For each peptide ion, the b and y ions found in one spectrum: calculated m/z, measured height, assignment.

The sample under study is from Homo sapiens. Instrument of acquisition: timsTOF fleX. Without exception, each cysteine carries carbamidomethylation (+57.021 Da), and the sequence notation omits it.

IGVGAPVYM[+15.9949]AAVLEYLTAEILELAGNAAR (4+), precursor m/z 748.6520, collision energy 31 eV
246.156|24 <y(2)>
431.236|51 <y(4)>
457.756|51 <y(9)++>
488.258|36 <y(5)>
514.298|50 <y(10)++>
559.295|100 <y(6)>
672.379|54 <y(7)>
801.421|78 <y(8)>
914.505|23 <y(9)>
1044.570|33 <y(20)++>
1156.632|29 <y(11)>

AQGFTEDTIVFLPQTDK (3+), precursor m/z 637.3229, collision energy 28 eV
363.187|54 <y(3)>
474.263|48 <y(8)++>
491.246|48 <y(4)>
505.241|30 <b(5)>
588.299|100 <y(5)>
701.383|29 <y(6)>
703.364|36 <y(12)++>
749.310|37 <b(7)>
848.451|39 <y(7)>
850.358|49 <b(8)>
947.520|60 <y(8)>
963.442|82 <b(9)>
1060.604|33 <y(9)>
1062.510|12 <b(10)>
1161.651|33 <y(10)>
1322.663|22 <b(12)>

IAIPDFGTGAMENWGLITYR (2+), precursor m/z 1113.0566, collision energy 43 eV
395.265|63 <b(4)>
439.230|70 <y(3)>
552.314|44 <y(4)>
657.361|71 <b(6)>
714.382|36 <b(7)>
722.420|28 <y(6)>
815.430|11 <b(8)>
908.499|100 <y(7)>
1022.542|32 <y(8)>
1074.529|83 <b(11)>
1511.731|29 <y(13)>
1560.715|16 <b(15)>
1568.753|24 <y(14)>

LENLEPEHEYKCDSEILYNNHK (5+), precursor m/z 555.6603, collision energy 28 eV
243.134|30 <b(2)>
338.164|58 <y(5)++>
357.177|38 <b(3)>
394.706|43 <y(6)++>
398.215|18 <y(3)>
512.258|100 <y(4)>
546.254|33 <b(9)++>
599.304|26 <b(5)>
616.799|18 <y(10)++>
627.786|40 <b(10)++>
675.321|56 <y(5)>
696.814|39 <y(11)++>
788.405|35 <y(6)>
825.399|4 <b(7)>
872.878|65 <b(14)++>
901.489|20 <y(7)>
975.444|28 <y(15)++>
993.941|25 <b(16)++>
1030.532|21 <y(8)>
1039.965|47 <y(16)++>
1088.492|45 <y(17)++>

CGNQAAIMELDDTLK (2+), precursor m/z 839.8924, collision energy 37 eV
332.102|75 <b(3)>
460.161|8 <b(4)>
531.198|57 <b(5)>
591.298|100 <y(5)>
602.235|20 <b(6)>
704.383|43 <y(6)>
715.319|92 <b(7)>
833.425|37 <y(7)>
846.360|39 <b(8)>
964.466|71 <y(8)>
1077.550|70 <y(9)>
1148.587|40 <y(10)>
1219.624|82 <y(11)>
1461.725|25 <y(13)>

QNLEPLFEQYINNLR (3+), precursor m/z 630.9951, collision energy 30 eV
243.109|8 <b(2)>
356.193|18 <b(3)>
396.722|25 <y(6)++>
402.246|24 <y(3)>
460.751|31 <y(7)++>
485.235|45 <b(4)>
516.289|100 <y(4)>
582.288|27 <b(5)>
629.373|87 <y(5)>
655.349|35 <y(10)++>
695.372|72 <b(6)>
703.875|26 <y(11)++>
768.396|27 <y(12)++>
792.436|98 <y(6)>
842.441|45 <b(7)>
920.495|45 <y(7)>
971.483|18 <b(8)>
1049.537|54 <y(8)>
1099.542|32 <b(9)>
1262.605|9 <b(10)>